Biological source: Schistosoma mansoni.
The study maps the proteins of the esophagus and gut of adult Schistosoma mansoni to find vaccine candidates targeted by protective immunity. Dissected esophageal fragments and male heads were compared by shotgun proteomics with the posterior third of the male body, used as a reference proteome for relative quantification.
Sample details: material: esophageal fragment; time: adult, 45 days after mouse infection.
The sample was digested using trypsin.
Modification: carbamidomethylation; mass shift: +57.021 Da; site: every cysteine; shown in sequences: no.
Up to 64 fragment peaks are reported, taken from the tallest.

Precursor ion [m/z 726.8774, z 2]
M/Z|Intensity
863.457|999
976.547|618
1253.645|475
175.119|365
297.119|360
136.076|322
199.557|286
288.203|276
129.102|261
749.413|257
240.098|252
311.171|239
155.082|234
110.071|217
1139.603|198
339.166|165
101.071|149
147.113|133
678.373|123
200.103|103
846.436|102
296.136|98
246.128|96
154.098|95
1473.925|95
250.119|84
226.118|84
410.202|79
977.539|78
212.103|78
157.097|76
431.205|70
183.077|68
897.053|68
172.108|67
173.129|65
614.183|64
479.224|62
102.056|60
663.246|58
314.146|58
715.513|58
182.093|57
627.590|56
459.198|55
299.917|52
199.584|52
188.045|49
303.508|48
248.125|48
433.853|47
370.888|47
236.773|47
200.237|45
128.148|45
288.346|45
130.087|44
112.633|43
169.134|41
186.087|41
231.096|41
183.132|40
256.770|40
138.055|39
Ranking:
1) QANYINATLSTTR [99%]
Mods: none
Theoretical neutral mass: 1451.7369 Da
Backbone bonds with an ion: 7 of 12
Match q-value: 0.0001
Measured neutral mass: 1451.740 Da
Peak labels: 101.071 is a1, 136.076 is Imm-Y, 172.108 is a2, 175.119 is y1, 182.093 is b2-H2O, 183.077 is b2-NH3, 186.087 is internal AN, 200.103 is b2, 296.136 is b3-H2O, 297.119 is b3-NH3, 314.146 is b3, 459.198 is b4-H2O, 678.373 is y6, 749.413 is y7, 846.436 is y8-NH3, 863.457 is y8, 976.547 is y9, 1139.603 is y10, 1253.645 is y11